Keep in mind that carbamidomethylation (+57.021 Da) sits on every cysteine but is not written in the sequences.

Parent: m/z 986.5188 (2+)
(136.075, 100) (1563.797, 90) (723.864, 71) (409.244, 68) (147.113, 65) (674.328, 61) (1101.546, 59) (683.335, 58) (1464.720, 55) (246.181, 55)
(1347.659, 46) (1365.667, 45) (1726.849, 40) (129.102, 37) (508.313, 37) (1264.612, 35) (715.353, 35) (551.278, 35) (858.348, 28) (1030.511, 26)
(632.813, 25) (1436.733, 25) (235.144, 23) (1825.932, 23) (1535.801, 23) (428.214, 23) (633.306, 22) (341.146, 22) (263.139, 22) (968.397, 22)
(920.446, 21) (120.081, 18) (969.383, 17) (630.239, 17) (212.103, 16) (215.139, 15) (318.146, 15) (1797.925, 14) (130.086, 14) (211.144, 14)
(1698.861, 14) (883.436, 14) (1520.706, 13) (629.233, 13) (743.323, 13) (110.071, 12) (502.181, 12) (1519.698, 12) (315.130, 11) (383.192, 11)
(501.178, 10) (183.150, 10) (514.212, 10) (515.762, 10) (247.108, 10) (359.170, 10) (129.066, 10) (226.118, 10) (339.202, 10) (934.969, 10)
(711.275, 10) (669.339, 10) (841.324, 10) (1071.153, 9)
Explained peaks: 147.113 = y1, 246.181 = y2, 409.244 = y3, 508.313 = y4, 315.130 = b3, 428.214 = b4, 715.353 = b6, 883.436 = b8, 1030.511 = b9, 515.762 = b9++, 1101.546 = b10, 551.278 = b10++, 1264.612 = b11, 632.813 = b11++, 1365.667 = b12, 683.335 = b12++, 1464.720 = b13, 1563.797 = b14, 1726.849 = b15, 1825.932 = b16, 129.102 = y1-H2O, 130.086 = y1-NH3, 1347.659 = b12-H2O, 674.328 = b12-H2O++, 723.864 = b13-H2O++, 1436.733 = a13, 1535.801 = a14, 1698.861 = a15, 1797.925 = a16, 235.144 = internal-VY-CO, 263.139 = internal-VY, 120.081 = Imm-F, 136.075 = Imm-Y
Sequences that fit:
1. [Acetyl]-ASNIMRPAFAYTVVYVK, 0.99
Mods: acetylation on the N-terminus; Formula: C92H142N22O24S; Error: -2.9 ppm; Matched intensity: 75%; Observed mass: 1971.023 Da; Stretches of unproven order: A1-N3, M5-R6, P7-A8

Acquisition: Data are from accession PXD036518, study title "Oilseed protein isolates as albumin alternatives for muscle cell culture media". Sample details: organism: Brassica napus; material: rapeseed protein isolate; extract: alkaline extraction, acid precipitation, soluble at pH 7.2, ultrafiltration 3 kDa. The proteins had been digested by trypsin. Fragmentation was carried out by HCD, with Orbitrap Exploris 480 as the instrument.